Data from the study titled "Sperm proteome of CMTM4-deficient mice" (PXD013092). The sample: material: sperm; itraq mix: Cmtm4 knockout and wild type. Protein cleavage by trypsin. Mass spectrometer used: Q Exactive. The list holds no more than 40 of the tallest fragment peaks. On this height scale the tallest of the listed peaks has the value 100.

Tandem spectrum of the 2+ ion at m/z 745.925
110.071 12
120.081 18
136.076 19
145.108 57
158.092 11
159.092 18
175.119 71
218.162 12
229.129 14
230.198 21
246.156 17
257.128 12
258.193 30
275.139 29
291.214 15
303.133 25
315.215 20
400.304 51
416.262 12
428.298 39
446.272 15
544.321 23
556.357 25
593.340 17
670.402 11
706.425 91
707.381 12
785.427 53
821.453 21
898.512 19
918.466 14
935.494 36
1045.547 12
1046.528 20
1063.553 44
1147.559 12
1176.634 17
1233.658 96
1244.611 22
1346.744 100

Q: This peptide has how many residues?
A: Number of residues: 12.

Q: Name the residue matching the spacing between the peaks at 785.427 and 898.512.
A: The separation is 113.085, consistent with leucine or isoleucine (L/I) at residue mass 113.084.

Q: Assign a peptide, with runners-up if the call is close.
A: (itraq4)-LGLQNDLFSLAR
Conf.: 0.99

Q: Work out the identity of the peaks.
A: {"immonium F": 120.081, "intact tag": 145.108, "y1-NH3": 158.092, "y1": 175.119, "y2-NH3": 229.129, "a1": 230.198, "y2": 246.156, "b1": 258.193, "b2": 315.215, "a3": 400.304, "b3": 428.298, "y4": 446.272, "b4": 556.357, "y5": 593.340, "b5": 670.402, "y6": 706.425, "b6": 785.427, "y7": 821.453, "b7": 898.512, "y8-NH3": 918.466, "y8": 935.494, "y9-H2O": 1045.547, "y9-NH3": 1046.528, "y9": 1063.553, "y10": 1176.634, "y11": 1233.658}

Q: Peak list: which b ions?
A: b1, b2, b3, b4, b5, b6 and b7.

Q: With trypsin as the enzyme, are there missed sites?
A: Missed cleavages: none.

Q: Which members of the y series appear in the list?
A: y1, y2, y4, y5, y6, y7, y8, y9, y10 and y11.